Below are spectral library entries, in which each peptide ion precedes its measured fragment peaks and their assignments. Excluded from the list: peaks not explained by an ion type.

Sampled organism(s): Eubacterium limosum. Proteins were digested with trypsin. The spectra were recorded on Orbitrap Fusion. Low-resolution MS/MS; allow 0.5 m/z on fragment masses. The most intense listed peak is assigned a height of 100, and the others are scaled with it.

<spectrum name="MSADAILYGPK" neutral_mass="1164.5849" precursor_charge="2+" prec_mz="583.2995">
<mzs>191.12 219.15 244.18 272.18 290.19 301.26 405.21 406.27 458.23 464.32 465.31 474.48 476.21 477.26 518.07 571.30 574.19 577.39 578.35 589.31 684.40 690.42 691.39 702.38 703.36 761.51 762.49 847.47 865.44 866.44 876.55 877.52 922.53 923.48 947.56 948.55 1016.61 1034.58 1035.58</mzs>
<intensities>10 24 6 17 7 45 23 4 16 44 12 5 22 4 7 12 67 61 13 4 7 65 25 20 7 40 16 10 24 7 50 20 9 5 100 48 4 55 28</intensities>
<ion>"a2" "b2" "y2" "b3-H2O" "b3" "y3" "b4" "b4 iso1" "b5-H2O" "y4" "y4 iso1" "y9^2" "b5" "b5 iso1" "y10^2" "b6-H2O" "precursor-H2O^2" "y5" "y5 iso1" "b6" "b7-H2O" "y6" "y6 iso1" "b7" "b7 iso1" "y7" "y7 iso1" "b8-H2O" "b8" "b8 iso1" "y8" "y8 iso1" "b9" "b9 iso1" "y9" "y9 iso1" "y10-H2O" "y10" "y10 iso1"</ion>
</spectrum>
Estimated confidence: 0.99

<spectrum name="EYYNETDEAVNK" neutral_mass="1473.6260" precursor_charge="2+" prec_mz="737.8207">
<mzs>244.20 261.21 265.19 293.21 360.22 431.29 432.28 438.26 552.28 560.34 592.01 673.61 675.34 676.36 681.31 699.31 700.36 729.15 759.45 776.45 777.40 782.34 905.55 906.58 1002.51 1019.55 1020.50 1026.46 1044.48 1097.43 1115.66 1182.60 1183.53 1196.54 1214.50 1215.45 1328.61</mzs>
<intensities>11 56 7 11 29 38 10 14 15 16 48 7 37 16 72 26 8 85 8 100 44 22 48 15 9 47 31 13 10 38 8 39 24 43 33 23 11</intensities>
<ion>"y2-NH3" "y2" "a2" "b2" "y3" "y4" "y4 iso1" "b3-H2O" "b4-H2O" "y5" "y10^2" "y11^2" "y6" "y6 iso1" "b5-H2O" "b5" "b5 iso1" "precursor-H2O^2" "y7-NH3" "y7" "y7 iso1" "b6-H2O" "y8" "y8 iso1" "y9-NH3" "y9" "y9 iso1" "b8-H2O" "b8" "b9-H2O" "b9" "y10" "y10 iso1" "b10-H2O" "b10" "b10 iso1" "b11"</ion>
</spectrum>
Estimated confidence: 0.99

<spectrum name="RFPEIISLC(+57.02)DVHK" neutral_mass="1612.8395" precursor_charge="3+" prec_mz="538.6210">
<mzs>386.36 422.44 429.90 486.42 498.32 530.37 531.39 643.41 644.46 658.34 659.34 734.54 756.49 771.45 772.40 825.50 858.40 859.43</mzs>
<intensities>20 20 45 38 17 54 18 100 49 53 23 45 37 24 15 18 74 33</intensities>
<ion>"y6^2" "b7^2" "y7^2" "y8^2" "y4" "b4" "b4 iso1" "b5" "b5 iso1" "y5" "y5 iso1" "b12^2" "b6" "y6" "y6 iso1" "b7-H2O" "y7" "y7 iso1"</ion>
</spectrum>
Estimated confidence: 0.99

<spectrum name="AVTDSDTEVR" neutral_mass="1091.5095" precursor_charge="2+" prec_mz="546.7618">
<mzs>171.17 272.14 274.20 387.25 461.86 474.23 504.29 511.70 537.99 619.44 620.38 690.31 706.28 707.25 819.40 820.26 821.42 918.37 922.43 923.37</mzs>
<intensities>5 3 3 2 32 2 3 16 100 4 2 3 9 2 3 1 7 2 39 19</intensities>
<ion>"b2" "b3" "y2" "b4" "y8^2" "b5" "y4" "y9^2" "precursor-H2O^2" "y5" "y5 iso1" "b7" "y6" "y6 iso1" "b8" "b8 iso1" "y7" "b9" "y8" "y8 iso1"</ion>
</spectrum>
Estimated confidence: 0.99

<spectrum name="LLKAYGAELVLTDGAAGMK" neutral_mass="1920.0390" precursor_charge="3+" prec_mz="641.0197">
<mzs>335.20 355.36 406.29 432.29 480.38 530.04 534.33 535.38 586.54 589.35 635.14 649.36 650.31 694.56 750.41 751.38 758.58 794.19 822.54 845.48 846.57 863.47 864.42 888.02 959.63 1058.64</mzs>
<intensities>12 10 12 20 20 87 56 9 85 25 37 47 15 100 93 32 18 36 9 11 16 68 27 30 13 13</intensities>
<ion>"y3" "b3" "y4" "y9^2" "b9^2" "b10^2" "y6" "y6 iso1" "b11^2" "b5" "precursor-H2O^3" "y7" "y7 iso1" "b13^2" "y8" "y8 iso1" "b15^2" "b16^2" "b17^2" "y9-H2O" "b8" "y9" "y9 iso1" "b18^2" "b9" "b10"</ion>
</spectrum>
Estimated confidence: 0.99

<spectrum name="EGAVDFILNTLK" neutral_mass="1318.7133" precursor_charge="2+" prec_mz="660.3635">
<mzs>258.15 260.23 329.25 339.26 357.25 361.30 362.34 454.25 457.27 458.25 472.21 475.33 476.35 588.37 589.40 601.31 602.36 619.42 651.58 701.52 702.55 714.34 715.32 732.36 733.33 827.48 845.46 846.44 848.61 849.61 945.61 959.55 963.61 964.58 1042.50 1062.71 1063.68</mzs>
<intensities>7 5 7 16 8 13 3 39 4 6 8 68 10 71 17 35 9 8 63 53 16 39 12 10 5 16 22 8 50 17 3 4 100 45 6 18 13</intensities>
<ion>"b3" "y2" "a4" "b4-H2O" "b4" "y3" "y3 iso1" "b5-H2O" "y4-H2O" "y4-NH3" "b5" "y4" "y4 iso1" "y5" "y5 iso1" "b6-H2O" "b6-H2O iso1" "b6" "precursor-H2O^2" "y6" "y6 iso1" "b7-H2O" "b7-H2O iso1" "b7" "b7 iso1" "b8-H2O" "b8" "b8 iso1" "y7" "y7 iso1" "y8-H2O" "b9" "y8" "y8 iso1" "b10-H2O" "y9" "y9 iso1"</ion>
</spectrum>
Estimated confidence: 0.99